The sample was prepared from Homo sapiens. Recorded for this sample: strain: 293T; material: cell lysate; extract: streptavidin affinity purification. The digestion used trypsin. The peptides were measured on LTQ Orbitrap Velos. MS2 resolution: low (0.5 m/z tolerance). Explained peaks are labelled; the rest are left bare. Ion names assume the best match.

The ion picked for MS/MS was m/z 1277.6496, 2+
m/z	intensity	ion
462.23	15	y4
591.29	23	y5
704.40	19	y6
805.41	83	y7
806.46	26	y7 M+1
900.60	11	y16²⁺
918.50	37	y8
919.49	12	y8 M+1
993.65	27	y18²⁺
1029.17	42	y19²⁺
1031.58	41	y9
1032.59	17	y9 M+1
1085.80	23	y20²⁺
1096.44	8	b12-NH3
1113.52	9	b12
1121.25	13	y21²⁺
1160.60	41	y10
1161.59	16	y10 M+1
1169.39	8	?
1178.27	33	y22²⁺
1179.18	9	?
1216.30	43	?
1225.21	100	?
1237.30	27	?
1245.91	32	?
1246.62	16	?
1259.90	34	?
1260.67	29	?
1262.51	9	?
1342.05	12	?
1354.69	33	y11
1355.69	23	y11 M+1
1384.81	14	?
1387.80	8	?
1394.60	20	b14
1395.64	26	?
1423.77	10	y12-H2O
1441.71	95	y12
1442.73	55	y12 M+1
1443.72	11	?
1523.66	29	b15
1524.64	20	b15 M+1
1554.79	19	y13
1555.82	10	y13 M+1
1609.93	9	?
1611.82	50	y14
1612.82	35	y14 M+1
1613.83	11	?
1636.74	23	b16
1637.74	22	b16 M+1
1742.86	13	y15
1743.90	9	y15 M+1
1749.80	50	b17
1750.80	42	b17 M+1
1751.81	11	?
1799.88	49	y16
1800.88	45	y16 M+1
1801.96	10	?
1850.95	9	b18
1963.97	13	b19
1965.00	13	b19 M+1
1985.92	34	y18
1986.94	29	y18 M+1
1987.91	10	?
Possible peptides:
  AQNAIAGEGMGISH[Carbamidomethyl]ELITLEISSR - 0.90
Mods: carbamidomethylation on H14 | Chemical formula: C107H180N32O38S | Calculated mass: 2553.2857 Da | Share of listed intensity explained: 74% | Bonds covered: 18 of 23 | Species: Homo sapiens | Neutral mass: 2553.285 Da | Residues whose order the peaks leave open: A1-Q2, G7-E8, I21-R24